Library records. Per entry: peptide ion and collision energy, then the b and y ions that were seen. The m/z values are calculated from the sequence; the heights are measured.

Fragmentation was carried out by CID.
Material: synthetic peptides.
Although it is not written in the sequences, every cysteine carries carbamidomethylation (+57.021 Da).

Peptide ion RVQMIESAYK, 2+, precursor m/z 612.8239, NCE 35
```text
915.472 [100%] = b(8)
1078.535 [79%] = b(9)
757.403 [61%] = b(6)
468.245 [45%] = y(4)
310.176 [26%] = y(2)
844.435 [17%] = b(7)
628.360 [17%] = b(5)
597.288 [16%] = y(5)
515.276 [10%] = b(4)
381.213 [7%] = y(3)
384.235 [6%] = b(3)
422.721 [5%] = b(7)^2
1068.539 [4%] = y(9)
841.412 [4%] = y(7)
710.372 [4%] = y(6)
314.684 [2%] = b(5)^2
969.471 [2%] = y(8)
458.239 [2%] = b(8)^2
485.239 [1%] = y(8)^2
539.771 [1%] = b(9)^2
379.205 [1%] = b(6)^2
256.177 [1%] = b(2)
421.210 [1%] = y(7)^2
299.148 [1%] = y(5)^2
```

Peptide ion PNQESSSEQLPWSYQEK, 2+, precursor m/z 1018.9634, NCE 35
```text
937.441 [100%] = y(7)
1100.485 [29%] = b(10)
1050.526 [16%] = y(8)
654.309 [10%] = y(5)
654.317 [10%] = y(10)^2
1568.723 [8%] = y(13)
1178.584 [8%] = y(9)
987.401 [7%] = b(9)
1394.659 [7%] = y(11)
1481.691 [6%] = y(12)
1307.627 [5%] = y(10)
469.204 [5%] = b(4)
567.277 [5%] = y(4)
1383.618 [4%] = b(12)
840.389 [4%] = y(6)
970.437 [3%] = y(16)^2
859.343 [3%] = b(8)
1697.765 [3%] = y(14)
556.236 [2%] = b(5)
1470.650 [2%] = b(13)
340.162 [2%] = b(3)
1633.713 [2%] = b(14)
404.214 [2%] = y(3)
1890.814 [1%] = b(16)
1197.538 [1%] = b(11)
1761.771 [1%] = b(15)
643.268 [1%] = b(6)
913.416 [1%] = y(15)^2
730.300 [1%] = b(7)
1825.824 [1%] = y(15)
849.386 [1%] = y(14)^2
741.349 [1%] = y(12)^2
784.865 [1%] = y(13)^2
1939.867 [1%] = y(16)
```

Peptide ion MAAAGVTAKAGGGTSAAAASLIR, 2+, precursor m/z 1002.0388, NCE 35
```text
1202.649 [100%] = y(14)
1131.612 [93%] = y(13)
1330.744 [43%] = y(15)
872.466 [33%] = b(10)
1502.828 [28%] = y(17)
1401.781 [24%] = y(16)
1074.590 [21%] = y(12)
901.000 [17%] = y(21)^2
865.481 [14%] = y(20)^2
829.963 [13%] = y(19)^2
1017.569 [13%] = y(11)
751.918 [12%] = y(17)^2
859.500 [11%] = y(9)
701.394 [10%] = y(16)^2
701.430 [10%] = y(7)
929.487 [10%] = b(11)
801.429 [10%] = b(9)
801.452 [10%] = y(18)^2
960.547 [9%] = y(10)
673.334 [8%] = b(8)
630.393 [7%] = y(6)
772.468 [7%] = y(8)
501.249 [6%] = b(6)
559.356 [5%] = y(5)
986.509 [5%] = b(12)
665.875 [5%] = y(15)^2
602.297 [4%] = b(7)
936.518 [4%] = y(22)^2
488.319 [4%] = y(4)
1828.959 [3%] = b(22)
1444.721 [3%] = b(18)
402.181 [3%] = b(5)
1515.758 [3%] = b(19)
1658.918 [3%] = y(19)
1373.684 [3%] = b(17)
1144.578 [2%] = b(14)
1602.790 [2%] = b(20)
1302.647 [2%] = b(16)
1231.610 [2%] = b(15)
1715.875 [2%] = b(21)
401.287 [2%] = y(3)
1043.530 [2%] = b(13)
345.159 [1%] = b(4)
1601.897 [1%] = y(18)
509.288 [1%] = y(11)^2
572.793 [1%] = b(14)^2
858.441 [1%] = b(21)^2
1729.956 [1%] = y(20)
566.309 [1%] = y(13)^2
758.383 [1%] = b(19)^2
616.309 [1%] = b(15)^2
687.346 [1%] = b(17)^2
1800.993 [1%] = y(21)
522.269 [1%] = b(13)^2
465.247 [1%] = b(11)^2
288.203 [1%] = y(2)
1872.030 [1%] = y(22)
```

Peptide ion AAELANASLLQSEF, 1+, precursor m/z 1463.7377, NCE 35
```text
954.525 [100%] = b(10)
1082.584 [83%] = b(11)
1298.659 [71%] = b(13)
823.420 [65%] = y(7)
1169.616 [53%] = b(12)
841.441 [51%] = b(9)
1008.500 [17%] = y(9)
728.357 [10%] = b(8)
1192.621 [9%] = y(11)
623.304 [7%] = y(5)
641.325 [7%] = b(7)
736.388 [7%] = y(6)
894.457 [6%] = y(8)
570.288 [6%] = b(6)
1079.537 [6%] = y(10)
1321.663 [3%] = y(12)
456.245 [2%] = b(5)
510.219 [2%] = y(4)
```

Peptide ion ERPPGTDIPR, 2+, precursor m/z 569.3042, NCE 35
```text
753.353 [100%] = b(7)
385.256 [86%] = y(3)
852.457 [72%] = y(8)
504.783 [59%] = y(9)^2
286.151 [26%] = b(2)
269.143 [25%] = b(5)^2
537.278 [23%] = b(5)
426.732 [21%] = y(8)^2
963.489 [19%] = b(9)
175.119 [11%] = y(1)
866.437 [10%] = b(8)
272.172 [7%] = y(2)
480.257 [6%] = b(4)
755.405 [6%] = y(7)
482.248 [3%] = b(9)^2
658.352 [3%] = y(6)
383.204 [2%] = b(3)
500.283 [2%] = y(4)
433.722 [2%] = b(8)^2
1008.559 [1%] = y(9)
601.330 [1%] = y(5)
378.206 [1%] = y(7)^2
638.326 [1%] = b(6)
377.180 [1%] = b(7)^2
301.169 [1%] = y(5)^2
```

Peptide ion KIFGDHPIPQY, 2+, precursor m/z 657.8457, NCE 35
```text
908.499 [100%] = b(8)
407.193 [67%] = y(3)
567.309 [24%] = b(10)^2
698.362 [9%] = b(6)
1073.505 [5%] = y(9)
617.329 [5%] = y(5)
561.303 [4%] = b(5)
1186.589 [3%] = y(10)
754.388 [3%] = y(6)
926.437 [2%] = y(8)
310.140 [2%] = y(2)
1005.552 [2%] = b(9)
389.255 [1%] = b(3)
520.277 [1%] = y(4)
795.415 [1%] = b(7)
503.279 [1%] = b(9)^2
454.753 [1%] = b(8)^2
1133.610 [1%] = b(10)
446.276 [1%] = b(4)
242.186 [1%] = b(2)
593.798 [1%] = y(10)^2
869.415 [1%] = y(7)
537.256 [1%] = y(9)^2
398.211 [1%] = b(7)^2
349.685 [1%] = b(6)^2
435.211 [1%] = y(7)^2
281.155 [1%] = b(5)^2
```